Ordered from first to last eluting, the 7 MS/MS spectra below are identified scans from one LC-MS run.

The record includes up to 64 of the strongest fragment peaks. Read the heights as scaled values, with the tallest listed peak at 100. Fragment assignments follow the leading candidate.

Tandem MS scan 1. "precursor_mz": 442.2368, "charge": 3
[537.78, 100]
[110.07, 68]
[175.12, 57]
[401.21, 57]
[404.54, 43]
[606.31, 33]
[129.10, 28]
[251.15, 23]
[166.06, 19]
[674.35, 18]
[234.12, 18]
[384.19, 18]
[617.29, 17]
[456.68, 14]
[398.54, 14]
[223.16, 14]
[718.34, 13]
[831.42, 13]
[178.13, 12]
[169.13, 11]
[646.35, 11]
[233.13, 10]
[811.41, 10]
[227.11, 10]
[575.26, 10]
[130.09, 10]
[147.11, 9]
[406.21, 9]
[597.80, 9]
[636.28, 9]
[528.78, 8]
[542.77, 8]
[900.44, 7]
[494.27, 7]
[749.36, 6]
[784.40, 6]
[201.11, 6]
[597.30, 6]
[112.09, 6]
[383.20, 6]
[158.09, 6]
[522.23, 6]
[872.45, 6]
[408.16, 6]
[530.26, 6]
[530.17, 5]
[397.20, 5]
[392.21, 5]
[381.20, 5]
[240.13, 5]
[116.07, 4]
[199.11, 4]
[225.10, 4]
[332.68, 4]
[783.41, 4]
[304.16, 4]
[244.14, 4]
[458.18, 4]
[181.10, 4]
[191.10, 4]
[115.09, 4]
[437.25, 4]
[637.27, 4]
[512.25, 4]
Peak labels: y1 +R 175.12 | y2 +E 304.16 | y3 +P 401.21 | y3(2+) 201.11 | y4 +E 530.26 | y5 +S 617.29 | y6 +T 718.34 | y7 +L 831.42 | y9(2+) +SR 537.78 | y10(2+) +H 606.31 | y10(3+) 404.54 | b2 +LH 251.15 | y1-17 158.09 | y3-18 383.20 | y3-17 384.19 | y4-18 512.25 | y9-18(2+) 528.78 | y10-18(2+) 597.30 | y10-17(2+) 597.80 | a2 223.16 | int HS 225.10 | int SR 244.14 | int HSR 381.20 | immonium H 110.07 | immonium R-17 112.09
Best hit: LHSRLTSEPER (confidence 99%)
Share of listed intensity explained: 61%
Bond coverage: 9 of 10

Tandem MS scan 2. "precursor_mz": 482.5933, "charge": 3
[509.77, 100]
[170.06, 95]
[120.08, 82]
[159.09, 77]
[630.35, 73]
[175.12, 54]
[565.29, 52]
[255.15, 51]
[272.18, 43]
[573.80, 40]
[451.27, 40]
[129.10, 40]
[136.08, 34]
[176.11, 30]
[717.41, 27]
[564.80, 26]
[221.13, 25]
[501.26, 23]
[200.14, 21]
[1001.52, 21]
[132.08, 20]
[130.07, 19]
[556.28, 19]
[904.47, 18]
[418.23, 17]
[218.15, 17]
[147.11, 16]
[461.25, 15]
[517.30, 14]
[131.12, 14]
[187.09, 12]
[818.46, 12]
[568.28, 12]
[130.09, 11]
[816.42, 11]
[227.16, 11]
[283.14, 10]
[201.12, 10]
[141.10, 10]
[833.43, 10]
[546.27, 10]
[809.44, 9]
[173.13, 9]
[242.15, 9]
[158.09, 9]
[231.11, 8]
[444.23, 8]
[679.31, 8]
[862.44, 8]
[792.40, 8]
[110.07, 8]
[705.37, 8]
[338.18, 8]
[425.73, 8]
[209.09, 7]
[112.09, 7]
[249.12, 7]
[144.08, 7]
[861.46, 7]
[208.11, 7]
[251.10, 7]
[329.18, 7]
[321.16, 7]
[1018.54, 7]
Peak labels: y1 +R 175.12 | y2 +Y 338.18 | y3 +L 451.27 | y6(2+) +QRD 425.73 | y7(2+) +A 461.25 | y8 +P 1018.54 | y8(2+) 509.77 | y9(2+) +Q 573.80 | y10(2+) +L 630.35 | y1-17 158.09 | y2-17 321.16 | y5-17 705.37 | y6-17 833.43 | y7-17 904.47 | y8-17 1001.52 | y8-17(2+) 501.26 | y9-18(2+) 564.80 | y9-17(2+) 565.29 | a2 272.18 | int LQ 242.15 | int PAQRD 568.28 | immonium R-17 112.09 | immonium Y 136.08 | immonium W 159.09
Best hit: WLQPAQRDLYR (confidence 99%)
Share of listed intensity explained: 49%
Bond coverage: 8 of 10

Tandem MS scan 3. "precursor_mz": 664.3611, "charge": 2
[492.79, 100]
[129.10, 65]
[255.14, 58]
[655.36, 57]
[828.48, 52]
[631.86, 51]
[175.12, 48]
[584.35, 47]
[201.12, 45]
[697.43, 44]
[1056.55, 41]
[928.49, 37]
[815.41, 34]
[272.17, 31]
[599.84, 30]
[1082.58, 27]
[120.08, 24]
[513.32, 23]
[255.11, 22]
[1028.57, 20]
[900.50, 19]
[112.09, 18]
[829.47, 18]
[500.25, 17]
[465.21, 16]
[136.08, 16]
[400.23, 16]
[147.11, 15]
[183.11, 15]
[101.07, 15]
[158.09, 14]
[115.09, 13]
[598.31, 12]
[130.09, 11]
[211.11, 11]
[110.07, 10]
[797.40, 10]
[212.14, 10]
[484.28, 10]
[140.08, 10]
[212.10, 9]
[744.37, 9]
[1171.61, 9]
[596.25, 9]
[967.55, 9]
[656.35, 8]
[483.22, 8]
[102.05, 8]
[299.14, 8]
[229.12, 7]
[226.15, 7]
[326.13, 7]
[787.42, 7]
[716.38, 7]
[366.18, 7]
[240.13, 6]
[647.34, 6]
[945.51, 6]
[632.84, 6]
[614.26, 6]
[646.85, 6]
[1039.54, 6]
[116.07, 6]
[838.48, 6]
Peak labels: y1 +R 175.12 | y2 +P 272.17 | y3 +Q 400.23 | y4 +L 513.32 | y5 +A 584.35 | y6 +L 697.43 | y7 +M 828.48 | y8(2+) +R 492.79 | y10(2+) +VD 599.84 | b2 +EV 229.12 | b4 +DR 500.25 | b6 +ML 744.37 | b7 +A 815.41 | b8 +L 928.49 | b9 +Q 1056.55 | y1-17 158.09 | y2-17 255.14 | y8-17 967.55 | y8-17(2+) 484.28 | y9-17 1082.58 | b2-18 211.11 | b3-18 326.13 | b4-17 483.22 | b5-17 614.26 | b7-18 797.40 | a1 102.05 | a2 201.12 | a6 716.38 | a7 787.42 | a8 900.50 | precursor-18(2+) 655.36 | immonium Q 101.07 | immonium R-17 112.09
Best hit: EVDRMLALQPR (confidence 99%)
Share of listed intensity explained: 67%
Bond coverage: 10 of 10

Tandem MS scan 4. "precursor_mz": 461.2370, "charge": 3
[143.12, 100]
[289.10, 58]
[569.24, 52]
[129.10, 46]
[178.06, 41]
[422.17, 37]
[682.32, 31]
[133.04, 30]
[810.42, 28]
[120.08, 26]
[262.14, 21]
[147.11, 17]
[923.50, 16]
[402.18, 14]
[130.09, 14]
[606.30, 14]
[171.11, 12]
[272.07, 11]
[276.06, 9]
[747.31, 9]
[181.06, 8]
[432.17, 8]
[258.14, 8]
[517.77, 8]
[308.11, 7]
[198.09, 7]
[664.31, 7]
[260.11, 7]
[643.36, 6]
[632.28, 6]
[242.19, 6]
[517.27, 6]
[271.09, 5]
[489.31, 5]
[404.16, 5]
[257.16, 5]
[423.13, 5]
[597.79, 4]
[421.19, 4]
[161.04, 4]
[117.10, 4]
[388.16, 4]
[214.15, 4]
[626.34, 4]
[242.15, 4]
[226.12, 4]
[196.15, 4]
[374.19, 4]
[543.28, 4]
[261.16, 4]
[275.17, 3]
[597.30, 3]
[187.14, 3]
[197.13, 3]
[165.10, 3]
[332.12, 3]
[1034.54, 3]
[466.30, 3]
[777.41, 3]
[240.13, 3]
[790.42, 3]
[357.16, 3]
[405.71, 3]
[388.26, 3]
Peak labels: y1 +K 147.11 | y2 +D 262.14 | y3 +C(+57.02) 422.17 | y4 +F 569.24 | y5 +I 682.32 | y6 +K 810.42 | y6(2+) 405.71 | y7 +I 923.50 | y9(2+) +C(+57.02)Q 606.30 | b2 +AV 171.11 | y1-18 129.10 | y1-17 130.09 | y3-18 404.16 | y5-18 664.31 | y8-17 1034.54 | y8-18(2+) 517.27 | y8-17(2+) 517.77 | y9-17(2+) 597.79 | a2 143.12 | int QI-28 214.15 | int QI 242.15 | int IK 242.19 | int VC(+57.02) 260.11 | int IF 261.16 | int C(+57.02)D 276.06 | int C(+57.02)Q 289.10 | int FC(+57.02) 308.11 | int VC(+57.02)Q 388.16 | int C(+57.02)QI 402.18 | int IFC(+57.02) 421.19 | int FC(+57.02)D 423.13 | immonium F 120.08 | immonium C(cam) 133.04
Best hit: AVC(+57.02)QIKIFC(+57.02)DK (confidence 99%)
Share of listed intensity explained: 76%
Bond coverage: 8 of 10

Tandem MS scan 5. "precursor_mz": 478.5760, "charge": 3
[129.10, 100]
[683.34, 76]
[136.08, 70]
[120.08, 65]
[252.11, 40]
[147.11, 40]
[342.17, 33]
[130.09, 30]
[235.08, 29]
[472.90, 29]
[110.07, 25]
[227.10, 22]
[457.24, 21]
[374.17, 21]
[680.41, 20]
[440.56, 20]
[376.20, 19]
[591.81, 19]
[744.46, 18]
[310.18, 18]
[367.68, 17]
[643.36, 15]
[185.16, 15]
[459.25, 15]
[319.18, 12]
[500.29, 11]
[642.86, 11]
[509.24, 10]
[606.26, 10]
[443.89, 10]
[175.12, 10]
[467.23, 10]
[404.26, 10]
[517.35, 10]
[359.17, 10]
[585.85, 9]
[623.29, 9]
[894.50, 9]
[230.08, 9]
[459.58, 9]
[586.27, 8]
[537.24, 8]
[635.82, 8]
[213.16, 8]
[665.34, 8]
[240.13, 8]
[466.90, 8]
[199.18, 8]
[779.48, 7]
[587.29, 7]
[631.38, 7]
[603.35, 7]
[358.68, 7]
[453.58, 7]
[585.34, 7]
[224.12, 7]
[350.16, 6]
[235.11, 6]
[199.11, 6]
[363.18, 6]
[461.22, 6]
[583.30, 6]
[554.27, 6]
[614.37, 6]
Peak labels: y1 +K 147.11 | y2 +Y 310.18 | y3 +F 457.24 | y5 +PE 683.34 | y5(2+) 342.17 | y9(2+) 591.81 | y10(3+) +H 440.56 | b2 +NH 252.11 | b5 +KNE 623.29 | b6(2+) +K 376.20 | y1-18 129.10 | y1-17 130.09 | y5-18 665.34 | y9-17(2+) 583.30 | b2-17 235.08 | b3-17 363.18 | b5-17 606.26 | b6-17(2+) 367.68 | b9-17(2+) 554.27 | a2 224.12 | precursor-17(3+) 472.90 | int PE-28 199.11 | int PE 227.10 | int PEF 374.17 | int PEFY 537.24 | immonium H 110.07 | immonium F 120.08 | immonium Y 136.08
Best hit: NHKNEKPEFYK (confidence 99%)
Share of listed intensity explained: 69%
Bond coverage: 7 of 10

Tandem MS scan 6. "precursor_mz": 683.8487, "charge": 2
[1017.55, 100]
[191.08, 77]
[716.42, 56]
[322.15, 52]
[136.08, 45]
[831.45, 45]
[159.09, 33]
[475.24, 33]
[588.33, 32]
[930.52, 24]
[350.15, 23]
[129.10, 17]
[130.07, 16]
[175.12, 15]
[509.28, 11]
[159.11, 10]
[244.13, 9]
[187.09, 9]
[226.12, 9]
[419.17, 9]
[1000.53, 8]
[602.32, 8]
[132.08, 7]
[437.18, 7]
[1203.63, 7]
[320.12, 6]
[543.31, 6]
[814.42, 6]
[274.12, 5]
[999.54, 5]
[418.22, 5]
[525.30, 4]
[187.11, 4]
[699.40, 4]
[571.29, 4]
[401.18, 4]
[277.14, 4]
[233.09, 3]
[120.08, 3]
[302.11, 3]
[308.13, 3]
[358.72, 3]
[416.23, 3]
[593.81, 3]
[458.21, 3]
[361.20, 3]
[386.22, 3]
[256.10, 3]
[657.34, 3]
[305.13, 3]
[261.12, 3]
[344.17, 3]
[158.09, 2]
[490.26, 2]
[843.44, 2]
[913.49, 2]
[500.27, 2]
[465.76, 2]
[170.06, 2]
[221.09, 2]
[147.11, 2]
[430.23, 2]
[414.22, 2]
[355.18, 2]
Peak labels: y1 +R 175.12 | y2 +W 361.20 | y3 +G 418.22 | y4 +G 475.24 | y5 +L 588.33 | y6 +K 716.42 | y6(2+) 358.72 | y7 +D 831.45 | y7(2+) 416.23 | y8 +V 930.52 | y8(2+) 465.76 | y9 +S 1017.55 | y9(2+) 509.28 | y10 +W 1203.63 | y10(2+) 602.32 | b2 +YW 350.15 | b3 +S 437.18 | y1-17 158.09 | y2-17 344.17 | y4-17 458.21 | y5-17 571.29 | y6-17 699.40 | y7-17 814.42 | y8-17 913.49 | y9-18 999.54 | y9-17 1000.53 | y10-17(2+) 593.81 | b3-18 419.17 | a2 322.15 | int SV-28 159.11 | int SV 187.11 | int DK 244.13 | int WS 274.12 | int SVDK 430.23 | immonium Y 136.08 | immonium W 159.09
Best hit: YWSVDKLGGWR (confidence 99%)
Share of listed intensity explained: 74%
Bond coverage: 10 of 10

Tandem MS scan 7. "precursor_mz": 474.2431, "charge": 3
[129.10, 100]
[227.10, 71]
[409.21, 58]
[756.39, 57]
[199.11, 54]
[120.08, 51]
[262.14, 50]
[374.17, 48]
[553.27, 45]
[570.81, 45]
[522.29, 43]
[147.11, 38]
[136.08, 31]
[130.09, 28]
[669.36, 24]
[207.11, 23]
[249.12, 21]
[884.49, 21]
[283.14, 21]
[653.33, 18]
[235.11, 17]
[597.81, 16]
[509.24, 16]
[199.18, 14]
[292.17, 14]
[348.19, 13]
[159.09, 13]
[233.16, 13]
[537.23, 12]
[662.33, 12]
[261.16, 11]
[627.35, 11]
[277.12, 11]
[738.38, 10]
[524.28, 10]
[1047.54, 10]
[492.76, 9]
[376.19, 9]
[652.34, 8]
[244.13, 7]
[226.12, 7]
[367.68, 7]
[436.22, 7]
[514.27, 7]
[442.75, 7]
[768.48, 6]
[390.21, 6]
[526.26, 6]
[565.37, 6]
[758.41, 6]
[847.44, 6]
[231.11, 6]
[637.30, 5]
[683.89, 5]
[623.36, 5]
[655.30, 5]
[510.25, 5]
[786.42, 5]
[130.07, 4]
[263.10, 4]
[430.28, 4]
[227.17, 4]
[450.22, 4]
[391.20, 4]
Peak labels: y1 +K 147.11 | y2 +D 262.14 | y3 +F 409.21 | y4 +L 522.29 | y5 +F 669.36 | y6 +S 756.39 | y7 +K 884.49 | y7(2+) 442.75 | y8 +Y 1047.54 | y8(2+) 524.28 | y9(2+) +F 597.81 | y10(2+) +E 662.33 | b2 +PE 227.10 | b3 +F 374.17 | b4 +Y 537.23 | b7(2+) +KSF 450.22 | y1-18 129.10 | y1-17 130.09 | y2-18 244.13 | y3-18 391.20 | y5-17 652.34 | y6-18 738.38 | y10-18(2+) 653.33 | b6-18(2+) 367.68 | a2 199.11 | a4 509.24 | int SF-28 207.11 | int FL-28 233.16 | int SF 235.11 | int EF-28 249.12 | int FL 261.16 | int FD 263.10 | int EF 277.12 | int YK 292.17 | int SFL 348.19 | int LFD 376.19 | int FYKS 526.26 | immonium F 120.08 | immonium Y 136.08
Best hit: PEFYKSFLFDK (confidence 99%)
Share of listed intensity explained: 79%
Bond coverage: 10 of 10

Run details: Conditions of this sample: run type: standard. Fragment ions were generated by HCD. Source: synthetic peptides.